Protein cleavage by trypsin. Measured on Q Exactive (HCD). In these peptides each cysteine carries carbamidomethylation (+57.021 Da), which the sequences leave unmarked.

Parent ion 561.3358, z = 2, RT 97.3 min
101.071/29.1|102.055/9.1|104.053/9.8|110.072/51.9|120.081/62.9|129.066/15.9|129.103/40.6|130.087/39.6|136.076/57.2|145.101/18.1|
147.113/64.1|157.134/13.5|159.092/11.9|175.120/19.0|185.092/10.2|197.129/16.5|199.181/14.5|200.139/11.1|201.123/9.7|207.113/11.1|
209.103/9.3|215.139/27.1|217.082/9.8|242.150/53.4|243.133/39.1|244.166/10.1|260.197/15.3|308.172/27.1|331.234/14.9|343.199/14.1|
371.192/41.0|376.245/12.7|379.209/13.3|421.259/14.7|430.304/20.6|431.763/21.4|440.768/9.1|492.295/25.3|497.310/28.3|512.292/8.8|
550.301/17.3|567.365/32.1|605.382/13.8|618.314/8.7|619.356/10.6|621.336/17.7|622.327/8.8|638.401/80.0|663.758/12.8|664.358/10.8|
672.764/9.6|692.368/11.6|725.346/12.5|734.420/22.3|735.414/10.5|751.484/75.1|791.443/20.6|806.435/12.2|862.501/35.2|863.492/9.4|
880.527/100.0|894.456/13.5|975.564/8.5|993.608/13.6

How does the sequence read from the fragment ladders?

For precursor m/z 561.3358 and charge 2+: neutral mass 1120.657 Da.

Take water plus a proton (19.018) as the start and read the y series from the C-terminus:
y1 147.113: +128.095 = K
y2 260.197: +113.084 = L/I
y3 331.234: +71.037 = A
y4 430.304: +99.070 = V
y5 567.365: +137.061 = H
y6 638.401: +71.036 = A
y7 751.484: +113.083 = L/I
y8 880.527: +129.043 = E
y9 993.608: +113.081 = L/I
Last y ion to MH+: 128.06 = possibly Q, or A + G

b series, read from the N-terminus, beginning at a proton (1.007):
b 129.066: +128.059 = possibly Q, or A + G
b 242.150: +113.084 = L/I
b 371.192: +129.042 = E
b 692.368: +321.176 = a gap, not read here
b 791.443: +99.075 = V
b 975.564: +184.121 = possibly A + L/I
Interval from the last b ion to the full peptide (MH+ less H2O): 128.09 = K

The steps fix {128.059}LELAHVALK, where a mass stands for residues that they leave open. I and L are not distinguished.

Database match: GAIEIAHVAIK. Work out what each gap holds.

GA accounts for the 128.059 gap (calc. 128.059).
The peptide's calculated mass is 1120.660 Da.

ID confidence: 0.99
Fragment assignments: 101.071 a2 | 102.055 imm E | 110.072 imm H | 129.066 b2 | 129.103 y1-H2O | 130.087 y1-NH3 | 147.113 y1 | 209.103 int AH | 215.139 int IE-CO | 242.150 b3 | 243.133 int IE | 260.197 y2 | 308.172 int AHV | 331.234 y3 | 343.199 a4 | 371.192 b4 | 376.245 y7^2 | 379.209 int AHVA | 421.259 int IAHV | 430.304 y4 | 431.763 y8-H2O^2 | 440.768 y8^2 | 497.310 y9^2 | 567.365 y5 | 638.401 y6 | 692.368 b7 | 751.484 y7 | 791.443 b8 | 863.492 y8-NH3 | 880.527 y8 | 975.564 b10 | 993.608 y9